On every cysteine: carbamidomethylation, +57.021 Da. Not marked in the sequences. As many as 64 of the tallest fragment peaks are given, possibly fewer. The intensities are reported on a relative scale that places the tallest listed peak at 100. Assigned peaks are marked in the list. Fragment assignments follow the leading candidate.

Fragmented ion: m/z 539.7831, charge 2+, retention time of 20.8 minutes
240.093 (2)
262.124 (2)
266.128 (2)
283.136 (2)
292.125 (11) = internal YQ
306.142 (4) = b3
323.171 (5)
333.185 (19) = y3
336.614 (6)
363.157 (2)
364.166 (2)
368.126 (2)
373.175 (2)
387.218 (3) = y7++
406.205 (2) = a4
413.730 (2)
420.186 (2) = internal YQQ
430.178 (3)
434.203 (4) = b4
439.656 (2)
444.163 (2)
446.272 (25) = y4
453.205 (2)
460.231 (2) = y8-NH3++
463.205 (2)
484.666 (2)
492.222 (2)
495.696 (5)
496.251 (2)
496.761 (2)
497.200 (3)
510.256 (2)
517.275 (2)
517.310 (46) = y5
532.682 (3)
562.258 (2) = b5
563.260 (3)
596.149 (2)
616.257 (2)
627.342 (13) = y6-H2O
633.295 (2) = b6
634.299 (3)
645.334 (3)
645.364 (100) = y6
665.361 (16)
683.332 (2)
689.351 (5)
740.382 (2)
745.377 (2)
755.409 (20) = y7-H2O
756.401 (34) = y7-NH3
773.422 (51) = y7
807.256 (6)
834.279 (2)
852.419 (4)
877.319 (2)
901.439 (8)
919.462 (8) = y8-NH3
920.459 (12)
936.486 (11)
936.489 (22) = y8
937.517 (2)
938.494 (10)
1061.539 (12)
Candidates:
1. AAYQQALSAR	confident, 99%
Formula: C46H75N15O15
Theoretical neutral mass: 1077.5567 Da
Precursor mass error: -4.7 ppm
Share of listed intensity explained: 69%
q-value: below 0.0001
Species: Caulobacter vibrioides
Observed mass: 1077.552 Da

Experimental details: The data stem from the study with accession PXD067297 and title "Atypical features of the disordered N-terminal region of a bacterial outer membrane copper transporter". The sample was taken from Caulobacter vibrioides NA1000. The sample: strain: NA1000; medium: PYE. Protein cleavage by trypsin. These spectra were measured on timsTOF Pro.